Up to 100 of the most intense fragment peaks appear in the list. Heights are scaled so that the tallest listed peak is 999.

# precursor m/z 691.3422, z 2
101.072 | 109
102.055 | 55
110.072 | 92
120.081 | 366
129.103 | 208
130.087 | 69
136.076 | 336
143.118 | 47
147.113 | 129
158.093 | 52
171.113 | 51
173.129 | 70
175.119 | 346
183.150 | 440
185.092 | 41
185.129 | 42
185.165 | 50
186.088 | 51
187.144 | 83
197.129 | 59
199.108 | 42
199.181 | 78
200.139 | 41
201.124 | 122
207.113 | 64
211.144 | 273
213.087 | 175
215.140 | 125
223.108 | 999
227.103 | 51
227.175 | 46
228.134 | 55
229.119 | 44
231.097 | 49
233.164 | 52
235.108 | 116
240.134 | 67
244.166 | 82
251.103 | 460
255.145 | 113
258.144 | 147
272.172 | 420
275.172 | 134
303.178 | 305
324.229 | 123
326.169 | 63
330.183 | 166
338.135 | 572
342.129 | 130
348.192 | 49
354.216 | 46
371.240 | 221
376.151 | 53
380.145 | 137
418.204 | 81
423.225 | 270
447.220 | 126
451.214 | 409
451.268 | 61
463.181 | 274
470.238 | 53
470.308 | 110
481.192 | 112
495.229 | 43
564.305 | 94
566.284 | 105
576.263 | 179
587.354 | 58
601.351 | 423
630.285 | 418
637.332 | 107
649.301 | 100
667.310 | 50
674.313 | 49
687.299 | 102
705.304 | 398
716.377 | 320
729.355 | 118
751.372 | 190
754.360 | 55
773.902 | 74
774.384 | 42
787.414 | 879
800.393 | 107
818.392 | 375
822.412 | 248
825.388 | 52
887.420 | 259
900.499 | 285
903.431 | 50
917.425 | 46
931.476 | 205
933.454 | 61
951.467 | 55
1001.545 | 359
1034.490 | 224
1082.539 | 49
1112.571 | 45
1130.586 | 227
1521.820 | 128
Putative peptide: (pyro)-QEPLLIEEGDQK
P(correct): 0.99
Modifications: cyclisation to pyroglutamate on the N-terminus
Molecular formula: C60H96N14O23
Mass error: -5.4 ppm
Matched intensity: 19%
Order not shown by the fragments: Q1-P3, G9-D10
Ions assigned:
101.072	Q immonium
102.055	E immonium
129.103	y1-18
130.087	y1-17
147.113	y1
213.087	a2
258.144	y2-17
275.172	y2
338.135	b3
447.220	y4
564.305	b5
576.263	y5
687.299	y6-18
705.304	y6
818.392	y7
931.476	y8
Likely co-fragmented peptide: SYETIADMVVPR, 2+, precursor 690.85. Ions: y1 175.119, b2 251.103, y2 272.172, y3 371.240, b3 380.145, y4 470.308, b4 481.192, y5 601.351, y6 716.377, y7 787.414, y8 900.499, y9 1001.545, y10 1130.586

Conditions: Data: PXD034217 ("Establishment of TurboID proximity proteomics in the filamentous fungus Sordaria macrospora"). Sample source (organism): Sordaria macrospora. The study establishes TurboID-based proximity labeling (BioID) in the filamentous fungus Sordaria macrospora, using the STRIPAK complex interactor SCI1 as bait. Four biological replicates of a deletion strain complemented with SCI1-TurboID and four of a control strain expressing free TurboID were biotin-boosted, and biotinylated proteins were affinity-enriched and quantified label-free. Digest: trypsin. The mass spectrometer was Q Exactive HF. Fragment peaks have been charge-reduced to 1+ wherever their charge could be determined.